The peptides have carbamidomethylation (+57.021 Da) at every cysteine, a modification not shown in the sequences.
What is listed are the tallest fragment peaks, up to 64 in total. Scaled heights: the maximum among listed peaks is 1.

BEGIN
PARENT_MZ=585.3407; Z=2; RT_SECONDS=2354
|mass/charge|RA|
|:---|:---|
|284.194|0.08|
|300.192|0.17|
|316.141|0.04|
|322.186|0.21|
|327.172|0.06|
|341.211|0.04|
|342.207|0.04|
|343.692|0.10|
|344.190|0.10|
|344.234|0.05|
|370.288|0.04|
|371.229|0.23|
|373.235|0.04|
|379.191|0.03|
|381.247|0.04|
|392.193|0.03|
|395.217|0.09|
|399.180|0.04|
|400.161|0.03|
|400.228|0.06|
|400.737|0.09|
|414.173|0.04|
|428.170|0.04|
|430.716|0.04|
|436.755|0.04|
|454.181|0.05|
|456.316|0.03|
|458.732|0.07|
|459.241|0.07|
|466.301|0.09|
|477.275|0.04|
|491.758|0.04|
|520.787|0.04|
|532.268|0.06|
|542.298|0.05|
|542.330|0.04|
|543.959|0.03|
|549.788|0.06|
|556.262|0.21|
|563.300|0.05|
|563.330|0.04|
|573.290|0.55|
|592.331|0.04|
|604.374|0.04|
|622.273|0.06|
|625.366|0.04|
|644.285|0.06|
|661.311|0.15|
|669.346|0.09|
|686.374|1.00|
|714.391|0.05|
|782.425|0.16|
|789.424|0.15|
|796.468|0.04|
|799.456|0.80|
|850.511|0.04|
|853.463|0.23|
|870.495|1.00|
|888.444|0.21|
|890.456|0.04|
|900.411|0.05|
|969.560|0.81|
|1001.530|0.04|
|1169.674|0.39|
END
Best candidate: SLVALINHFR
Match probability: 99%
Runners-up: none
PTMs: none
Molecular formula: C54H88N16O13
Calculated monoisotopic mass: 1168.6717 Da
Mass error: -4.1 ppm
Matched intensity: 71%
Bond coverage: 7 of 9
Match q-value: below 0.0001
Species: Caulobacter vibrioides
Order taken from the database: S1-L2, F9-R10
Assigned peaks:
300.192	b3
322.186	y2
343.692	y5++
371.229	b4
399.180	int(NHF)
400.228	y6++
459.241	y3
466.301	b5-H2O
556.262	y4-NH3
573.290	y4
669.346	y5-NH3
686.374	y5
782.425	y6-NH3
799.456	y6
853.463	y7-NH3
870.495	y7
969.560	y8
1169.674	p

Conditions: Species of origin: Caulobacter vibrioides NA1000. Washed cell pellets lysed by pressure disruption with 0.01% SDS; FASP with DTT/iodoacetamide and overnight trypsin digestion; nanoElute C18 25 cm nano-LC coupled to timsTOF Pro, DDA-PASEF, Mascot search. Experimental condition: strain: NA1000; material: whole cells. The peptides come from proteins digested with trypsin. Spectrometer: timsTOF Pro.